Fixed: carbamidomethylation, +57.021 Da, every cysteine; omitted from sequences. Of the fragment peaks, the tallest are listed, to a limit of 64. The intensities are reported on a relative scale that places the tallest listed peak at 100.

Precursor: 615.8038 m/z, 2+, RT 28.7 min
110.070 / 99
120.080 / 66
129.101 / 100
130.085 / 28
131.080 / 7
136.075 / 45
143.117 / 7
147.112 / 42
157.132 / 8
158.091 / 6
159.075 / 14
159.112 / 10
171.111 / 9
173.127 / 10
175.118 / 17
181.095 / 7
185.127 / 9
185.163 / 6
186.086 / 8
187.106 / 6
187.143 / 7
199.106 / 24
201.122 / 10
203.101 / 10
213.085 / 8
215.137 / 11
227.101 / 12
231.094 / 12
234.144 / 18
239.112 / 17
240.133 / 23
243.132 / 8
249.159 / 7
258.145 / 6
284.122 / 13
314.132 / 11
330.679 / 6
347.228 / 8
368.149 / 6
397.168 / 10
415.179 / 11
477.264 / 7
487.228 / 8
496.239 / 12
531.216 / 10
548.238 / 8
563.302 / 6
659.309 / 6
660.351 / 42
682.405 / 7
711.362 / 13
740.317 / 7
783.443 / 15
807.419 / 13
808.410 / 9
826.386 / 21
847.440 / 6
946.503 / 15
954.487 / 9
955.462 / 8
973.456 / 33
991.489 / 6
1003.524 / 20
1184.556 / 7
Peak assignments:
- y1, 147.112
- y2, 234.144
- y4, 477.264
- y6, 711.362
- y7, 826.386
- y8, 973.456
- y8^2, 487.228
- b2, 159.075
- b3, 258.145
- y1-H2O, 129.101
- y1-NH3, 130.085
- b3-H2O, 240.133
- a2, 131.080
- imm(F), 120.080
First choice: ASVFDSFKDSK
Match probability: 99%
Could also be: nothing close
Elemental formula: C55H83N13O19
Bond coverage: 7 of 10
Order taken from the database: A1-S2, S6-F7, K8-D9

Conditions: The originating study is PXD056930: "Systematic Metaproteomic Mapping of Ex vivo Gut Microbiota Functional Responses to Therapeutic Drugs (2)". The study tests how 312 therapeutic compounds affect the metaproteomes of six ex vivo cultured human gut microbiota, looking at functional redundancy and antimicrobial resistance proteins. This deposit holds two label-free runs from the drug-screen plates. Recorded for this sample: organism: human gut metagenome; material: feces (ex vivo cultured gut microbiota). The digestion used trypsin. Measured on Orbitrap Exploris 480 (HCD).